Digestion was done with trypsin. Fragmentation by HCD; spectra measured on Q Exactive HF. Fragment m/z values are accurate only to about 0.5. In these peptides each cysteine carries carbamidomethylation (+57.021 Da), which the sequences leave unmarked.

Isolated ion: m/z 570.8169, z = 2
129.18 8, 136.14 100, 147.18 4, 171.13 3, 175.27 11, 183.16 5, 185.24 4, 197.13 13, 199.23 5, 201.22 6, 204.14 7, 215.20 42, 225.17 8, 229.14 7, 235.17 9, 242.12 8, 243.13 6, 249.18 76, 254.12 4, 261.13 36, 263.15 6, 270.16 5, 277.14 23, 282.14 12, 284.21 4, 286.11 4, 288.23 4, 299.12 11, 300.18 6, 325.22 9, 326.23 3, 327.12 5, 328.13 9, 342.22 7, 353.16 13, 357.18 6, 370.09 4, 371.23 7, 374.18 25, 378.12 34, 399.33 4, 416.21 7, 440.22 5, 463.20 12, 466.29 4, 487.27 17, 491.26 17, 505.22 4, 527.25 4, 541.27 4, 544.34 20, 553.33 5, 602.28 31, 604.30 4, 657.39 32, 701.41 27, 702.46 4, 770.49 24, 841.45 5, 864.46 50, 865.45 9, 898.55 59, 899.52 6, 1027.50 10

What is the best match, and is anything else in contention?
LYYVDLIGGK
Posterior probability: 0.99

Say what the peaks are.
136.14 [immonium Y]; 147.18 [y1]; 204.14 [y2]; 249.18 [a2]; 261.13 [y3]; 277.14 [b2]; 357.18 [y4-17]; 374.18 [y4]; 440.22 [b3]; 487.27 [y5]; 602.28 [y6]; 701.41 [y7]; 702.46 [y7 M+1]; 864.46 [y8]; 865.45 [y8 M+1]; 1027.50 [y9]